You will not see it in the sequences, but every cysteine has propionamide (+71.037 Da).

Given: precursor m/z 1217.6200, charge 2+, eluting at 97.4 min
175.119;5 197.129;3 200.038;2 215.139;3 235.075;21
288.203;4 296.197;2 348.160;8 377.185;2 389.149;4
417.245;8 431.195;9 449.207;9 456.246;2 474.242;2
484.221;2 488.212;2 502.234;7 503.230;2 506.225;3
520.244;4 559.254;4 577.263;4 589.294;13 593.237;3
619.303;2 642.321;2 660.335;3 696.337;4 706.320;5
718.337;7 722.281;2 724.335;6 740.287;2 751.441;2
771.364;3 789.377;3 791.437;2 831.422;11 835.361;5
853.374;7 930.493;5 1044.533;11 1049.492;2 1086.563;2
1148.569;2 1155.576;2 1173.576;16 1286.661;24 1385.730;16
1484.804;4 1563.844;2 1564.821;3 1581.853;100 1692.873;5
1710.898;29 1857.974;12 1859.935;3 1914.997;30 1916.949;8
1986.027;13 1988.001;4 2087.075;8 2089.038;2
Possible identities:
  SM[+15.9949]ITAGFEPVVIENVLEGDELR | confident
Modifications: oxidation on M2; Formula: C106H172N26O37S; Intensity explained: 90%; Bonds covered: 19 of 21; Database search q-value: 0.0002; Protein match: O-phosphoseryl-tRNA(Sec) selenium transferase (SEPSECS, Q9HD40); Location: 178-199; Protein's organism: Homo sapiens; Precursor neutral mass: 2433.225 Da; Order taken from the database: S1-M2, G18-D19
Peak labels: y1 at 175.119, y2 at 288.203, y3 at 417.245, y5 at 589.294, y6 at 718.337, y7 at 831.422, y8 at 930.493, y9 at 1044.533, y10 at 1173.576, y11 at 1286.661, y12 at 1385.730, y13 at 1484.804, y14 at 1581.853, y14^2+ at 791.437, y15 at 1710.898, y16 at 1857.974, y17 at 1914.997, y18 at 1986.027, y19 at 2087.075, b2 at 235.075, b3 at 348.160, b4 at 449.207, b5 at 520.244, b6 at 577.263, b7 at 724.335, b8 at 853.374, b10 at 1049.492, b11 at 1148.569, y10-H2O at 1155.576, y14-H2O at 1563.844, y14-NH3 at 1564.821, y15-H2O at 1692.873, b4-H2O at 431.195, b5-CH4SO at 456.246, b5-H2O at 502.234, b6-H2O at 559.254, b7-CH4SO at 660.335, b7-H2O at 706.320, b8-CH4SO at 789.377, b8-H2O at 835.361, a7 at 696.337, internal PV at 197.129, internal IT at 215.139, internal PVV at 296.197, internal TAGF at 377.185

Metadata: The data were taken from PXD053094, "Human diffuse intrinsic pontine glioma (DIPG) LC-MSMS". The analysed material came from Homo sapiens. The sample: material: anti-Flag immunoprecipitate from whole-cell lysate; extract: Flag affinity pull-down, SDS-PAGE gel bands. enzyme=trypsin. Peptides were fragmented with HCD and the spectra were recorded on Q Exactive HF.